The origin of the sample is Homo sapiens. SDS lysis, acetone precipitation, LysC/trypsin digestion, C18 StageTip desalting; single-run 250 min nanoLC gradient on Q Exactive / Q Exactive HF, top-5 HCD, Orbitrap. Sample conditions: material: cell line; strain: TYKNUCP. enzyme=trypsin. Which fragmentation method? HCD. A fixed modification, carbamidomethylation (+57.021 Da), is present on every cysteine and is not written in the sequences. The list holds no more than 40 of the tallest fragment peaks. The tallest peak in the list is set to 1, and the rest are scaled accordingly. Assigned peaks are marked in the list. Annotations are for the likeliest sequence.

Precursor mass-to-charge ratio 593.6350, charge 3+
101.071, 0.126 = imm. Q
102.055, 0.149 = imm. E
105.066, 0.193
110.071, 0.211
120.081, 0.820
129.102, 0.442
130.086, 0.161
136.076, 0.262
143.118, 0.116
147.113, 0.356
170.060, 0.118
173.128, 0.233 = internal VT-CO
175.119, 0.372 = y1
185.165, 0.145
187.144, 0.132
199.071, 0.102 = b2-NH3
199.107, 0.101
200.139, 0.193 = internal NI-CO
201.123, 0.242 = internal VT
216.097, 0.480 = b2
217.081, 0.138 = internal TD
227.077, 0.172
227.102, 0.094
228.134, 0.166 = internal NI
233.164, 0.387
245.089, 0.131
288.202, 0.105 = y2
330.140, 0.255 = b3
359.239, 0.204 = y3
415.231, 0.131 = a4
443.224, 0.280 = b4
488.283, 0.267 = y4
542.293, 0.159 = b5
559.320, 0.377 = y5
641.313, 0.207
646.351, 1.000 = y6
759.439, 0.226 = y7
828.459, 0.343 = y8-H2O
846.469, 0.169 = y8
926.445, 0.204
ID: SQNIVTDSSSLSAEAIR at M+1
Probability correct: 90%
Mods: none; Formula: C72H124N22O30; Explained intensity: 57%; From protein: Spectrin beta chain, non-erythrocytic 1 (SPTBN1, Q01082); Organism: Homo sapiens; Precursor neutral mass: 1777.883 Da (M+1 peak); Stretches of unproven order: S1-Q2, T6-S9